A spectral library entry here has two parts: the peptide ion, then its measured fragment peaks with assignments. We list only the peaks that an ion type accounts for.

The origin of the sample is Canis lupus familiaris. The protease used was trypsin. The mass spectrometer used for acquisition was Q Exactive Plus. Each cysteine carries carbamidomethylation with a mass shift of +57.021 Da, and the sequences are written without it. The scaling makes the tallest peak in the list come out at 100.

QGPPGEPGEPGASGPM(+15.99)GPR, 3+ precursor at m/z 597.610
175.119; 81 (y1)
283.141; 17 (b3)
287.143; 14 (y5 2+)
329.192; 17 (y3)
420.187; 27 (b5-NH3)
548.246; 31 (b6-H2O)
566.257; 31 (b6)
573.286; 17 (y5)
630.305; 26 (y6)
653.336; 47 (y7-CH4SO)
717.334; 43 (y7)
724.376; 19 (y8-CH4SO)
781.394; 61 (y9-CH4SO)
788.369; 18 (y8)
831.369; 15 (b9-H2O)
845.393; 58 (y9)
849.374; 18 (b9)
878.448; 100 (y10-CH4SO)
942.447; 99 (y10)
Conf.: fairly confident, 90%
Alternatives: QGPPGEPGEPGASGP(+15.99)MGPR (doubtful, 10%)

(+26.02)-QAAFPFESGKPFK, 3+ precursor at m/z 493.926
102.055; 15 (E immonium)
120.081; 100 (F immonium)
127.087; 12 (a1)
129.102; 37 (y1-H2O)
147.113; 16 (y1)
155.082; 4 (b1)
186.124; 15 (GK internal)
198.124; 11 (a2)
217.134; 34 (FP-CO internal)
226.119; 18 (b2)
245.129; 20 (FP internal)
249.123; 3 (FE-CO internal)
269.160; 5 (a3)
273.155; 4 (SGK internal)
277.119; 4 (FE internal)
294.180; 9 (y2)
297.156; 39 (b3)
332.196; 4 (y6 2+)
374.170; 7 (PFE internal)
391.234; 35 (y3)
416.229; 9 (a4)
444.225; 29 (b4)
541.280; 3 (b5)
646.321; 5 (PFESGK internal)
663.387; 17 (y6)
792.425; 15 (y7)
939.490; 11 (y8)
1036.547; 12 (y9)
Conf.: fairly confident, 90%